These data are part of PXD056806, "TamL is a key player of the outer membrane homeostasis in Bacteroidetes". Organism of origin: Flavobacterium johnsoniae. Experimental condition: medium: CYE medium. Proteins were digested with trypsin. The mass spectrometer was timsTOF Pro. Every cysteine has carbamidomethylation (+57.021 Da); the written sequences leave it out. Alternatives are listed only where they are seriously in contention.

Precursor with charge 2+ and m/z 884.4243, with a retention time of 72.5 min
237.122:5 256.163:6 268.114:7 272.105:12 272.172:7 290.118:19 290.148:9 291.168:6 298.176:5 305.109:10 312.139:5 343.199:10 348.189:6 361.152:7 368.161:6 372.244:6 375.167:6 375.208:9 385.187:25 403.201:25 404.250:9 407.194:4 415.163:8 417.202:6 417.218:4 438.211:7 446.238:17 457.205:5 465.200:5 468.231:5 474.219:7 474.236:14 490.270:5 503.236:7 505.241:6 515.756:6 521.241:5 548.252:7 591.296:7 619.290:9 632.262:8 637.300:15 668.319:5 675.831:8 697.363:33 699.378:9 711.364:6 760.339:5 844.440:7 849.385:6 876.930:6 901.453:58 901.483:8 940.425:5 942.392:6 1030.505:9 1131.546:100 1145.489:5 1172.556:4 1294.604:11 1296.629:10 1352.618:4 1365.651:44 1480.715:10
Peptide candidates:
#1 MASIAYTEGFYYVPR - 0.99
Modified residues: none; Theoretical neutral mass: 1766.8338 Da; Precursor error: +0.1 ppm; Intensity explained: 61%; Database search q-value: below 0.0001; Protein: DNA polymerase III subunit alpha (BKM63_07510, A0A1J7CME5); Organism: Flavobacterium johnsoniae; Order not fixed by the main ion series: M1-S3, Y11-V13, P14-R15
Ion assignments: 272.105 is b3-H2O; 272.172 is y2; 290.118 is b3; 343.199 is int. ASIA; 348.189 is int. IAY; 368.161 is int. GFY; 375.208 is a4; 385.187 is b4-H2O; 403.201 is b4; 465.200 is int. AYTE; 474.236 is b5; 515.756 is y8++; 619.290 is b6-H2O; 637.300 is b6; 697.363 is y5; 844.440 is y6; 849.385 is b8-H2O; 901.453 is y7; 1030.505 is y8; 1131.546 is y9; 1294.604 is y10; 1365.651 is y11